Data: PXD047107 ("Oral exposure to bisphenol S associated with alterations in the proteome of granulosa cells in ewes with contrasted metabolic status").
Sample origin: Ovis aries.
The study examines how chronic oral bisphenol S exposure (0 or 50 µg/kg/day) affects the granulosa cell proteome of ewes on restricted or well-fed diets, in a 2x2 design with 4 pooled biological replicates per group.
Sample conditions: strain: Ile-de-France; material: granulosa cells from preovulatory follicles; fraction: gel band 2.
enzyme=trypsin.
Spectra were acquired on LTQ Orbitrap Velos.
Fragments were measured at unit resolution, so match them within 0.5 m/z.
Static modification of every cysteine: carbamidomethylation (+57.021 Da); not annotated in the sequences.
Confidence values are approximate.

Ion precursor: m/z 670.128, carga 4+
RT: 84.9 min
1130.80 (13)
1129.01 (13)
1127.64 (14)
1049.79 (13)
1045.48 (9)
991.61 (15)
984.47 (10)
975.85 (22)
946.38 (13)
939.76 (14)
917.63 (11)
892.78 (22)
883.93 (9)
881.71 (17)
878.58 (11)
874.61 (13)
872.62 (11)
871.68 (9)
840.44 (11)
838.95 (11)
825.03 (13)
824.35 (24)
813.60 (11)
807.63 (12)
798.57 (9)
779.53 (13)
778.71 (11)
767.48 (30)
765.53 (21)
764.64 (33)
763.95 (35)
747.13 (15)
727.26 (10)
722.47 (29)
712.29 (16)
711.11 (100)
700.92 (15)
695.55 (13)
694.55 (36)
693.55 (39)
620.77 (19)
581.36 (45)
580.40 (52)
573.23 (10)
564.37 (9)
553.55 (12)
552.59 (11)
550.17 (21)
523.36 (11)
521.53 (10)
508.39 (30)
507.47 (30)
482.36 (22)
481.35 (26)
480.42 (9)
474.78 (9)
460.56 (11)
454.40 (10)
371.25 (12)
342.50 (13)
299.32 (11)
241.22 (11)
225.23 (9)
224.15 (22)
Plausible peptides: no reliable match
Precursor neutral mass: 2676.483 Da